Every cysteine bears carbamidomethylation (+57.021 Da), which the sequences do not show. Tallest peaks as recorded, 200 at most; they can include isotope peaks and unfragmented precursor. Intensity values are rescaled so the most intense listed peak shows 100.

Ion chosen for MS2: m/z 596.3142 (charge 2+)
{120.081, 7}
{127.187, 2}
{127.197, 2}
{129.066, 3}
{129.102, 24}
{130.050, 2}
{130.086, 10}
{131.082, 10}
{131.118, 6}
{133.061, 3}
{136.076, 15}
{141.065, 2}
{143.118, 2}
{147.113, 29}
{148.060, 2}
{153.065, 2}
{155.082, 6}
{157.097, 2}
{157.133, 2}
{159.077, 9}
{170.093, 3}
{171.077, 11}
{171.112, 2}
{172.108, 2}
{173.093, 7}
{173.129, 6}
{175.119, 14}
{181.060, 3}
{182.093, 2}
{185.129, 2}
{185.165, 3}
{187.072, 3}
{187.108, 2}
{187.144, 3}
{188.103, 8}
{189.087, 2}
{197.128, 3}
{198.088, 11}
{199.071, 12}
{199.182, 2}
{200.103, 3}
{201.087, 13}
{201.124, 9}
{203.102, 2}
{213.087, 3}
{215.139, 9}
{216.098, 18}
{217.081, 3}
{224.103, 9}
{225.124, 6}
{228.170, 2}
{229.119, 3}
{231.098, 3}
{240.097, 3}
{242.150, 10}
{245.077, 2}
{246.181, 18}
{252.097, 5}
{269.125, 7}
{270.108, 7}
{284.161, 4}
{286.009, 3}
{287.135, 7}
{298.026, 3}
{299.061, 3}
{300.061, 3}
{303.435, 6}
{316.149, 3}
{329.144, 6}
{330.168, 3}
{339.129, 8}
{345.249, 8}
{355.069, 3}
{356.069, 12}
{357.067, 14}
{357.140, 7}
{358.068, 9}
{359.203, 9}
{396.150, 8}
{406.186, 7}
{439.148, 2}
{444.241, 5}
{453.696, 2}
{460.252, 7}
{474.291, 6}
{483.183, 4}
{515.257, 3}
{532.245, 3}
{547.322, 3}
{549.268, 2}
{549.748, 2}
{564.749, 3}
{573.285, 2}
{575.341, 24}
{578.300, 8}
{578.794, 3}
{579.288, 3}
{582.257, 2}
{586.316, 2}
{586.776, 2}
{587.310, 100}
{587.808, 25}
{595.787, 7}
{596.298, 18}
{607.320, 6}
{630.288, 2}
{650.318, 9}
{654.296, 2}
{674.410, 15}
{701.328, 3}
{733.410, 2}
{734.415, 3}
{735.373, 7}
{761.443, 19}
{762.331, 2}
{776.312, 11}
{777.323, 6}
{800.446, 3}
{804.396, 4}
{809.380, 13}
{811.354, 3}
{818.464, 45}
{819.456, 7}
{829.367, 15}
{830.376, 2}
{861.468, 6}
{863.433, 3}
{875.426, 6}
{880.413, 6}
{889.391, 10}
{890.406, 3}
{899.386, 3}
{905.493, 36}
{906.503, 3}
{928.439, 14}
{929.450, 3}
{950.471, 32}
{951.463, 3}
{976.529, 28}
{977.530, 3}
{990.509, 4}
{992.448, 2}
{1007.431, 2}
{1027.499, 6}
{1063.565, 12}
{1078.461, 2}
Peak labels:
129.102,y1-H2O
130.086,y1-NH3
131.082,int(SA-CO)
141.065,int(SA-H2O)
147.113,y1
159.077,int(SA)
173.129,int(VT-CO)
187.108,int(SV)
188.103,a2
198.088,b2-H2O
199.071,b2-NH3
201.124,int(VT)
203.102,int(TE-CO)
213.087,int(TE-H2O)
216.098,b2
228.170,y2-H2O
229.119,int(EV)
231.098,int(TE)
246.181,y2
269.125,b3-H2O
270.108,b3-NH3
287.135,b3
330.168,int(VTE)
345.249,y3
357.140,b4-NH3
444.241,y9-H2O++
474.291,y4
575.341,y5
587.310,precursor-H2O++
587.808,precursor-H2O++ isotope
674.410,y6
761.443,y7
800.446,y8-H2O
818.464,y8
829.367,b9-H2O
830.376,b9-H2O isotope
905.493,y9
906.503,y9 isotope
928.439,b10-H2O
929.450,b10-H2O isotope
976.529,y10
977.530,y10 isotope
1027.499,b11-H2O
1063.565,y11
Leading candidate: QSASGSVTEVVK, high, 99%
Chemical formula: C49H86N14O20 | Monoisotopic mass: 1190.6143 Da | Error: -0.4 ppm | Matched intensity: 53% | Bonds covered: 11 of 11 | Measured neutral mass: 1190.614 Da

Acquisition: The protease used was trypsin. Ion dissociation was performed by HCD.